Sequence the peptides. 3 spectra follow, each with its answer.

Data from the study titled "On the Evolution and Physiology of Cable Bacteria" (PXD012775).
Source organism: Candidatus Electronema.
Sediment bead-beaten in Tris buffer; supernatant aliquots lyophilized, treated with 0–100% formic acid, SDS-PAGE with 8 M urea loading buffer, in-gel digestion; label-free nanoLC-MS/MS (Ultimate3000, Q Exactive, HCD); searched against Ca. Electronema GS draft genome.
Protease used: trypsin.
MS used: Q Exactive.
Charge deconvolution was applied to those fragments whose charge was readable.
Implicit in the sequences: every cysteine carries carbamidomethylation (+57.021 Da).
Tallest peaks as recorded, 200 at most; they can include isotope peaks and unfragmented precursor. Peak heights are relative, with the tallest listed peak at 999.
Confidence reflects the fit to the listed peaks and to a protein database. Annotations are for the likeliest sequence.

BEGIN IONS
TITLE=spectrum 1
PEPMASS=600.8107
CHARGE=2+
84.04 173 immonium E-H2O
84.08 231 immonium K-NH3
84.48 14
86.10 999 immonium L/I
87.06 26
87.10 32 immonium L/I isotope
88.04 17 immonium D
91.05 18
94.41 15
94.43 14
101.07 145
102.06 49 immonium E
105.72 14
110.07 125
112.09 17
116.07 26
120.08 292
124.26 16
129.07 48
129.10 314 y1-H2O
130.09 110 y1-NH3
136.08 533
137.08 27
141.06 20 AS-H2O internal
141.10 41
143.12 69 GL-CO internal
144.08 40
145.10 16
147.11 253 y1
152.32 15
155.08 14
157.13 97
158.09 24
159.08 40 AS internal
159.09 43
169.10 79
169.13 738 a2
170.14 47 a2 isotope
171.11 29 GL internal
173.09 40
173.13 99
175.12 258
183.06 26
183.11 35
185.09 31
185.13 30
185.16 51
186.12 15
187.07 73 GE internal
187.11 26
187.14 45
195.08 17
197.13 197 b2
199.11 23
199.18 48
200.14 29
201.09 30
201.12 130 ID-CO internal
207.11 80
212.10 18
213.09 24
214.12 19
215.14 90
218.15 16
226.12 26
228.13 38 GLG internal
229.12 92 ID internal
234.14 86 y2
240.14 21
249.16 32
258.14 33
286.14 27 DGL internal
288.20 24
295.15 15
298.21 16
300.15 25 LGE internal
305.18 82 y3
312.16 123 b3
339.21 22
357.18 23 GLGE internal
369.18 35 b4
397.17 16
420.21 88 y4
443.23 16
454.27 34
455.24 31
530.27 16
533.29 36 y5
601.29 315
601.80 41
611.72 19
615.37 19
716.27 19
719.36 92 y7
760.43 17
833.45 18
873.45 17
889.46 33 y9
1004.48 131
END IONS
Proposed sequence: PVDGLGEIDASK, 99%
Mods: none; Molecular formula: C51H85N13O20; Bonds covered: 9 of 11

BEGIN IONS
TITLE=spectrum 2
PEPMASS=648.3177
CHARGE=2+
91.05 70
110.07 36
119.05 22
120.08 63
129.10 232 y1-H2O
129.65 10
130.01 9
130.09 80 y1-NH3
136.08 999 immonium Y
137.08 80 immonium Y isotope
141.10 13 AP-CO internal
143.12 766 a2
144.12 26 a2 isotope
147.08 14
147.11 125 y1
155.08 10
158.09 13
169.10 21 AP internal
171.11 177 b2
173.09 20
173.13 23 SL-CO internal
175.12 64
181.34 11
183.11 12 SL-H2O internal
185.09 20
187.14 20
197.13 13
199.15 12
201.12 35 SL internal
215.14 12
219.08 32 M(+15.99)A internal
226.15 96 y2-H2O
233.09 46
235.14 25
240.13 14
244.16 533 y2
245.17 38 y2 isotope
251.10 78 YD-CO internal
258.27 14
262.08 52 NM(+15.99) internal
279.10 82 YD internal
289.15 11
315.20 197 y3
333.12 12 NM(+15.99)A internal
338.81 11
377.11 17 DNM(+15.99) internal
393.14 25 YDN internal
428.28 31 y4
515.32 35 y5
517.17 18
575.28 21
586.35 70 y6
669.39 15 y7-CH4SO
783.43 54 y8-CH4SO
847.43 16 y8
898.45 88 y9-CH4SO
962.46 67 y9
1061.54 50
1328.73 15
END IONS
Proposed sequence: AVYDNM(+15.99)ASLAPK, 99%
Mods: oxidation on M6; Molecular formula: C56H90N14O19S; Bonds covered: 9 of 11; Termini: one end was not made by the enzyme

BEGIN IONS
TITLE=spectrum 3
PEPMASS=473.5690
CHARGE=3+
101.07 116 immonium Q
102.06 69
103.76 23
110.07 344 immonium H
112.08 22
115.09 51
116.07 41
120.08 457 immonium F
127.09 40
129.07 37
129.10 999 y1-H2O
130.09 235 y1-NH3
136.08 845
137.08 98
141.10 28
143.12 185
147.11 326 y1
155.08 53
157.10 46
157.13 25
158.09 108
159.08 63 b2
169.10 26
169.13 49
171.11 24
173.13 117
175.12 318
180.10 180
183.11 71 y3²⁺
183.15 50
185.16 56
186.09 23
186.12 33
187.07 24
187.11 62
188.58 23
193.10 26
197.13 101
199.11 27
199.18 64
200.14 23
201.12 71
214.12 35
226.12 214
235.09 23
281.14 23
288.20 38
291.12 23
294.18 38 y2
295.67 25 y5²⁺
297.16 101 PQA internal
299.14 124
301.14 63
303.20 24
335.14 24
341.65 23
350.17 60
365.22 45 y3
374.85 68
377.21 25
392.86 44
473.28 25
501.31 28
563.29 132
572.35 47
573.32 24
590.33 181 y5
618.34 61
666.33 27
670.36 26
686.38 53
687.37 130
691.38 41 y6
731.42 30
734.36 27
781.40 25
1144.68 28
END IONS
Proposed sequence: TGNHM(+15.99)GLTPQAFK selected as M+1, 95%
Mods: oxidation on M5; Molecular formula: C61H96N18O19S; Bonds covered: 6 of 12